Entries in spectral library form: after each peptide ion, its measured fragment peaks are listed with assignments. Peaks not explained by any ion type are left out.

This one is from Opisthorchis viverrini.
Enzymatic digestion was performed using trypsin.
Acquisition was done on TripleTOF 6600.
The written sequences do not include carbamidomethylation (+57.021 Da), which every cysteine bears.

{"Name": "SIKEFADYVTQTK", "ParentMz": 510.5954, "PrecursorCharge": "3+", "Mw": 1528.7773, "msms": [[120.08, 17, "imm. F"], [129.10, 18, "y1-H2O"], [136.08, 100, "imm. Y"], [173.13, 61, "a2"], [201.13, 25, "b2"], [376.23, 24, "y3"], [458.26, 21, "b4"], [477.27, 65, "y4"], [477.73, 15, "b8^2+"], [576.34, 65, "y5"], [605.33, 36, "b5"], [739.40, 23, "y6"], [791.39, 32, "b7"], [854.43, 38, "y7"], [954.46, 30, "b8"], [1329.69, 49, "y11"]]}
Confidence: 99%